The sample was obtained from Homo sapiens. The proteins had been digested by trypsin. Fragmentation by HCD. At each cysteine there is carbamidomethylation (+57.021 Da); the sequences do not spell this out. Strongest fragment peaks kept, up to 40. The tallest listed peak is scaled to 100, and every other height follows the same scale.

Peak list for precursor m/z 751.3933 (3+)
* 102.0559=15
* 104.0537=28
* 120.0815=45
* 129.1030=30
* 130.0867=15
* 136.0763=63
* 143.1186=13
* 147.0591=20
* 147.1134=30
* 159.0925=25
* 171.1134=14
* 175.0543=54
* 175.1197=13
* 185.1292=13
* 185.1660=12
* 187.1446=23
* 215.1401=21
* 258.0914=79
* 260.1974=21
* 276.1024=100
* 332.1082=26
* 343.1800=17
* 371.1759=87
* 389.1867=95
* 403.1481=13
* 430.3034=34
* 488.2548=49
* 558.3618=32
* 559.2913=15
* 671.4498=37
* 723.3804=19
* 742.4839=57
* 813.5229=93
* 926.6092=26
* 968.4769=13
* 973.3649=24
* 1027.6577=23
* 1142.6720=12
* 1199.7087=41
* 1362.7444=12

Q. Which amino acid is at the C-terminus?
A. K, lysine.

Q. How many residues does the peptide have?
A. 21 residues long.

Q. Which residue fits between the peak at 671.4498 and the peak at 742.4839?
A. The distance between the peaks is 71.0341, which fits the residue mass of alanine (A), 71.0371.

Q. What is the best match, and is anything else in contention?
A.
1) [+43.0058]-MTLVASEDYGDTLAAIQGLLK	almost certain, 99%

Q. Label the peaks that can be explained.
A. 102.06 imm E, 104.05 imm M, 129.10 y1-H2O+, 130.09 y1-NH3+, 136.08 imm Y, 143.12 internal VA-CO, 147.06 a1+, 147.11 y1+, 171.11 internal VA, 175.05 b1+, 185.13 internal LA, 187.14 y3++, 215.14 internal TL, 258.09 b2-H2O+, 260.20 y2+, 276.10 b2+, 332.11 internal SED, 371.18 b3-H2O+, 389.19 b3+, 403.15 internal ASED, 430.30 y4+, 488.25 b4+, 558.36 y5+, 559.29 b5+, 671.45 y6+, 742.48 y7+, 813.52 y8+, 926.61 y9+, 1027.66 y10+, 1142.67 y11+, 1199.71 y12+